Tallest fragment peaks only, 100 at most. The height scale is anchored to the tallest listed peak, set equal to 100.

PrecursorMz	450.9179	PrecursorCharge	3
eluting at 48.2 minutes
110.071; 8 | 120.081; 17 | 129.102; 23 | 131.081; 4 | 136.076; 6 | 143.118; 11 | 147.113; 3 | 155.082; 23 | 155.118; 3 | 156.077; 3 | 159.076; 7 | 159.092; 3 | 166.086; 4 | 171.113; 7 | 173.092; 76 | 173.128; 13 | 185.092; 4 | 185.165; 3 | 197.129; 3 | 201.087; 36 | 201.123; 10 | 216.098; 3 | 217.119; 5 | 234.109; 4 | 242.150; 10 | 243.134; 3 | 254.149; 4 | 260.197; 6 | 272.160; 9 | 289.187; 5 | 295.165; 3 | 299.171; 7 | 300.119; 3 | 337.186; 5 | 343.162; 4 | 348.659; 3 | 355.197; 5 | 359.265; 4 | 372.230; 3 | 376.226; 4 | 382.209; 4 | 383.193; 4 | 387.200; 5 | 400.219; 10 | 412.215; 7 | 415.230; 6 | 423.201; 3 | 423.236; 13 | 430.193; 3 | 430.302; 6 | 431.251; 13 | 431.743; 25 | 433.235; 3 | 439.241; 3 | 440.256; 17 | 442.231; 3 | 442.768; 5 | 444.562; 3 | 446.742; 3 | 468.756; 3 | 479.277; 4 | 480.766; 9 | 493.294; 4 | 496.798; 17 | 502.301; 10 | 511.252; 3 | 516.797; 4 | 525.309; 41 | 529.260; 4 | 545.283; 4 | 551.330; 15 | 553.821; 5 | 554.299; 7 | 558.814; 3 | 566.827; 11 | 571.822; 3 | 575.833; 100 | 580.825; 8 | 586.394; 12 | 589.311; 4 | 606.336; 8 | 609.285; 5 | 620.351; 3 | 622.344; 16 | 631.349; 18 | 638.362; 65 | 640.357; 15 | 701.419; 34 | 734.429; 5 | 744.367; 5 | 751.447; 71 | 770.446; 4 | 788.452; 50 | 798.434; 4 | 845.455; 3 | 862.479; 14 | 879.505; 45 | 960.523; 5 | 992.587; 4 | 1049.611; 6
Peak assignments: 166.09 y1 | 423.24 y3 | 551.33 y4 | 638.36 y5 | 751.45 y6 | 376.23 y6(2+) | 879.51 y7 | 440.26 y7(2+) | 992.59 y8 | 496.80 y8(2+) | 1049.61 y9 | 525.31 y9(2+) | 575.83 y10(2+) | 640.36 y11(2+) | 201.09 b2 | 620.35 y5-H2O | 862.48 y7-NH3 | 431.25 y7-H2O(2+) | 431.74 y7-NH3(2+) | 516.80 y9-NH3(2+) | 566.83 y10-H2O(2+) | 631.35 y11-H2O(2+) | 173.09 a2 | 131.08 TG-CO internal | 143.12 GL-CO internal | 159.08 TG internal | 171.11 GL internal | 173.13 LS-CO internal | 201.12 LS internal | 242.15 LQ internal | 254.15 TGL-H2O internal | 272.16 TGL internal | 299.17 GLQ internal | 400.22 TGLQ internal | 120.08 F immonium
First choice: AETGLQLSKRTF
Confidence: 99%
Modifications: none | Formula: C59H99N17O19 | Backbone bonds with an ion: 10 of 11 | Species: Homo sapiens | Residues whose order the peaks leave open: R10-T11

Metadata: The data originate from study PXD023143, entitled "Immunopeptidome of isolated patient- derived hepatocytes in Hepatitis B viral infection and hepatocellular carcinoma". Sample: Homo sapiens. Sample details: extract: HLA-I bound peptides (immunoprecipitation). The analysis was done without digesting the sample with a protease. The instrument in this experiment was Orbitrap Fusion Lumos; ions were fragmented by HCD.